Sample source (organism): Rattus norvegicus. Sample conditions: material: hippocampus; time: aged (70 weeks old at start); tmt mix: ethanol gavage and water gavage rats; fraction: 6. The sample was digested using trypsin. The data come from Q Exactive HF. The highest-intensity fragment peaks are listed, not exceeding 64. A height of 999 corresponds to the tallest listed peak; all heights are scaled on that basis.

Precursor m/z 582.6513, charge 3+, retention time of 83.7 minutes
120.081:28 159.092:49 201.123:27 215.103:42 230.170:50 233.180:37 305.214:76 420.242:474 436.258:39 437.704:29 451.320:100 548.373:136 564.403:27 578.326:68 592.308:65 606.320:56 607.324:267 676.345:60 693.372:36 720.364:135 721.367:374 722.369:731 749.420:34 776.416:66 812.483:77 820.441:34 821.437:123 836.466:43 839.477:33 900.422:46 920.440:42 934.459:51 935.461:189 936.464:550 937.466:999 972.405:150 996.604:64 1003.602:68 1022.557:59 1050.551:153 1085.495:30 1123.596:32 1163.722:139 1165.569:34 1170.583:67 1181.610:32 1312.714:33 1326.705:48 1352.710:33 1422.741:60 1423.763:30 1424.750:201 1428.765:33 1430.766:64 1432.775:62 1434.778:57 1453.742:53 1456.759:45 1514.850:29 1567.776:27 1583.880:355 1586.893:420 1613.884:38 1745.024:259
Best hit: (+304.21)-DWNVDLIPK(+304.21) and a calcium ion in place of two protons (+37.947 Da), position not fixed by the fragments (fairly confident)
Explained peaks:
- 159.09: immonium W
- 305.21: whole tag
- 420.24: b(1)
- 451.32: y(1)
- 548.37: y(2)
- 578.33: a(2)
- 606.32: b(2)
- 720.36: b(3)
- 972.41: b(5)
- 1085.50: b(6)
- 1123.60: y(7)-NH3
- 1326.71: y(8)